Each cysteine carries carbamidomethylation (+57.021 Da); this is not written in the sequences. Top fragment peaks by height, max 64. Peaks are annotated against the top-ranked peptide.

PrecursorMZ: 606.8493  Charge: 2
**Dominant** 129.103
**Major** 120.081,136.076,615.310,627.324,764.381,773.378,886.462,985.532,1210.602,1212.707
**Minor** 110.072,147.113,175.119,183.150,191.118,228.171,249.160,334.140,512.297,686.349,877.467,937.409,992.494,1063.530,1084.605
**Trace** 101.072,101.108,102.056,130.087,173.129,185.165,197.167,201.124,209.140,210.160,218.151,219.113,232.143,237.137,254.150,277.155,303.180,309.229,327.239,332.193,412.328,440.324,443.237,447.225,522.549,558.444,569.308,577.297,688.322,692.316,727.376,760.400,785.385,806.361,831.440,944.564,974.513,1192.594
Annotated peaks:
y1 +K 147.11
y2 +A 218.15
y4 +GG 332.19
y5 +S[+27.9949] 447.23
y7 +PA 615.31
y8 +A 686.35
y9 +S 773.38
y10 +I 886.46
y11 +V 985.53
y12 +V 1084.61
b2 +KV 228.17
b3 +V 327.24
b4 +I 440.32
y1-H2O 129.10
y1-NH3 130.09
y2-NH3 201.12
b2-H2O 210.16
b3-H2O 309.23
a1 101.11
a4 412.33
Candidate: KVVISAPAS[+27.9949]GGAK
Certainty: 90%
Runners-up: none found
Bond coverage: 10 of 12
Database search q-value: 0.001

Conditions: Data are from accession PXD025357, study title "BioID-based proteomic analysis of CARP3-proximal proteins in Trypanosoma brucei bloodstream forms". The sample was taken from Trypanosoma brucei. Experimental condition: material: cells; time: bloodstream form. Protein digestion was performed with trypsin. Instrument | Q Exactive. Peaks come from MaxQuant's processed lists, in which most multiply charged fragments are given as 1+.